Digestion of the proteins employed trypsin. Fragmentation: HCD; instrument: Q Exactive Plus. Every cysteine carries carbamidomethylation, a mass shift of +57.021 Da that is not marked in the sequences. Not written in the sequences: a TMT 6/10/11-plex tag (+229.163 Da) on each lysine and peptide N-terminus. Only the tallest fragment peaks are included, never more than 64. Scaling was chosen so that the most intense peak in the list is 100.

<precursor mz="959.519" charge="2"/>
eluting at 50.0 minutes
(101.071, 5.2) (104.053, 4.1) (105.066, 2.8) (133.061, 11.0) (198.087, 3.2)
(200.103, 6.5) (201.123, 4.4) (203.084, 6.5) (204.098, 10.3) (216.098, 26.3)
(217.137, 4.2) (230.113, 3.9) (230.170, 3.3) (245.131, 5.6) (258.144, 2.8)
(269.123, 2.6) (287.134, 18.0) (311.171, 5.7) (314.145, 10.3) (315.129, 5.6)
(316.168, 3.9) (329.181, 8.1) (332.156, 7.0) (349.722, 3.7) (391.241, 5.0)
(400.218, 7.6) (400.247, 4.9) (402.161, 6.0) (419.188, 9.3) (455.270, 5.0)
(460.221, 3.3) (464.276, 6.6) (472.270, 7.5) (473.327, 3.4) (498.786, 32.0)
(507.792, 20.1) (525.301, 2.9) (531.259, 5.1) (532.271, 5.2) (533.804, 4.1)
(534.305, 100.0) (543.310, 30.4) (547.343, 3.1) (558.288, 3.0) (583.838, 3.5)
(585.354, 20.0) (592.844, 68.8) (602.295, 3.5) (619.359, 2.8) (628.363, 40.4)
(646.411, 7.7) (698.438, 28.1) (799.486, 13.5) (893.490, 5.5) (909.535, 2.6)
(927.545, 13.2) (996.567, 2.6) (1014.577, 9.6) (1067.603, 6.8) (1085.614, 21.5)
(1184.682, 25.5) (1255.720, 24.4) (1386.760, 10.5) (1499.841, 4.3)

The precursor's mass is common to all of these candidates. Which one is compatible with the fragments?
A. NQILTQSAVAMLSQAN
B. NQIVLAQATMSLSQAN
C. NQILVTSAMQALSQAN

Chosen: A (NQILTQSAVAMLSQAN). Match counts for b and y ions: 16 for A, 9 for B and 10 for C.

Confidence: 0.99
Explained peaks: Q immonium = 101.071; M immonium = 104.053; y(1) = 133.061; y(2) = 204.098; whole tag = 230.170; int(SAV) = 258.144; int(QSA-H2O) = 269.123; int(QSA) = 287.134; int(LSQ-H2O) = 311.171; y(3)-H2O = 314.145; y(3)-NH3 = 315.129; int(AML) = 316.168; int(LSQ) = 329.181; y(3) = 332.156; int(LSQA) = 400.218; y(4)-NH3 = 402.161; y(4) = 419.188; int(MLSQ) = 460.221; b(2) = 472.270; y(5) = 532.271; b(3) = 585.354; b(4) = 698.438; b(5) = 799.486; b(6)-H2O = 909.535; b(6) = 927.545; b(7)-H2O = 996.567; b(7) = 1014.577; b(8)-H2O = 1067.603; b(8) = 1085.614; b(9) = 1184.682; b(10) = 1255.720; b(11) = 1386.760; b(12) = 1499.841